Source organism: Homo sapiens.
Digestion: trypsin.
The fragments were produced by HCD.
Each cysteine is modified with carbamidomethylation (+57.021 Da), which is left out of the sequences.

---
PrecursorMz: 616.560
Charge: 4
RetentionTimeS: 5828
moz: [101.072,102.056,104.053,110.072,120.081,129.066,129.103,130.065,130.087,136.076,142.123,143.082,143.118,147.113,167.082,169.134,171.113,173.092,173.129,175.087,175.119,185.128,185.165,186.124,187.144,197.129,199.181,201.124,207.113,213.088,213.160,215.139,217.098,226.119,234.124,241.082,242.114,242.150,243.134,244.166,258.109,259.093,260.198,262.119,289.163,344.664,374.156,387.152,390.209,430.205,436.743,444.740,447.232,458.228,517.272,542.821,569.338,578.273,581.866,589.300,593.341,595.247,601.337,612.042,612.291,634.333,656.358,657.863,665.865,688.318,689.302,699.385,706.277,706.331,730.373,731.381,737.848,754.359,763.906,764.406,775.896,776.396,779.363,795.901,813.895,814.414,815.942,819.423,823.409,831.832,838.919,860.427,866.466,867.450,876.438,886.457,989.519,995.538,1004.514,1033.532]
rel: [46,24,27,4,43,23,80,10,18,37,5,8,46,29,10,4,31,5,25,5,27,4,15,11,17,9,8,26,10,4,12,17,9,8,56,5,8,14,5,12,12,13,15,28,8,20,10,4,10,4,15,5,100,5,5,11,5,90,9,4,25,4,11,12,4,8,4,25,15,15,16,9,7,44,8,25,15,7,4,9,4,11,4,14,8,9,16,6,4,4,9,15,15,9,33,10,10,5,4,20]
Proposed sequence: NFSDNQLQEGKNVIGLQMGTNR, probability 99%
Mods: none; Matched intensity: 41%; Bonds covered: 13 of 21; Species: Homo sapiens; Measured neutral mass: 2462.211 Da
Peaks accounted for: 101.072 is Imm-Q, 102.056 is Imm-E, 104.053 is Imm-M, 120.081 is Imm-F, 175.119 is y1, 234.124 is a2, 262.119 is b2, 289.163 is y2, 344.664 is y6-H2O^2, 390.209 is y3, 430.205 is y4-NH3, 447.232 is y4, 578.273 is y5, 665.865 is y12^2, 688.318 is b12^2, 689.302 is y6-NH3, 706.277 is b6, 706.331 is y6, 737.848 is b13^2, 813.895 is b15-H2O^2, 814.414 is y15-NH3^2, 819.423 is y7, 876.438 is y8, 989.519 is y9